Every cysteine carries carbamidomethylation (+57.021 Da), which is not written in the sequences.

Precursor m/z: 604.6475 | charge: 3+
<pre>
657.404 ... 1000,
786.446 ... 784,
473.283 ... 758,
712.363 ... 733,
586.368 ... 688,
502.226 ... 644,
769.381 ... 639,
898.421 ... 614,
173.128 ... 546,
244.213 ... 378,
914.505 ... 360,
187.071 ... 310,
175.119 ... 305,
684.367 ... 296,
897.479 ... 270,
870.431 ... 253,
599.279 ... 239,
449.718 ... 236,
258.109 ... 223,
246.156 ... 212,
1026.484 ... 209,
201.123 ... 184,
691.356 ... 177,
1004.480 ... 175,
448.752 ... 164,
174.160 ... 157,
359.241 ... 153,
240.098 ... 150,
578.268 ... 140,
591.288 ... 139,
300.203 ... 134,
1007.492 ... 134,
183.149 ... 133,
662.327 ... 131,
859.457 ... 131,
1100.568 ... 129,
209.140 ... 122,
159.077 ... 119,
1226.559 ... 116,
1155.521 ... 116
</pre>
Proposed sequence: DRTEPLGEQEAINIAR
Confidence: 0.99
Chemical formula: C75H126N24O28 | Error: +1.8 ppm | Bonds covered: 12 of 15 | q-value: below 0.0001 | Species: Entamoeba histolytica | Residues whose order the peaks leave open: D1-E4
Labelled peaks: [(159.077, "int(GE-CO)"), (175.119, "y_1"), (187.071, "int(GE)"), (240.098, "int(EQ-H2O)"), (246.156, "y_2"), (258.109, "int(EQ)"), (359.241, "y_3"), (448.752, "y_8-H2O 2+"), (449.718, "b_8 2+"), (473.283, "y_4"), (502.226, "b_4"), (578.268, "b_10 2+"), (586.368, "y_5"), (599.279, "b_5"), (657.404, "y_6"), (684.367, "a_6"), (712.363, "b_6"), (769.381, "b_7"), (786.446, "y_7"), (870.431, "a_8"), (897.479, "y_8-NH3"), (898.421, "b_8"), (914.505, "y_8"), (1026.484, "b_9"), (1100.568, "y_10"), (1155.521, "b_10"), (1226.559, "b_11")]
Likely also present: HVPQEAM[+15.9949]PTDPNWFK (3+), giving b_5 591.288, b_6 662.327, y_5 691.356, y_8 1004.480

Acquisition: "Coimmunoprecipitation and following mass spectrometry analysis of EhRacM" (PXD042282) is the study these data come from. Species of origin: Entamoeba histolytica HM-1:IMSS. The sample: strain: HM-1:IMSS; material: trophozoites; genotype: HA-EhRacM overexpression; treatment: DSP crosslinking; medium: BIS medium; extract: anti-HA co-immunoprecipitation eluate. The protease here was trypsin. Acquisition was done on Orbitrap Fusion Lumos.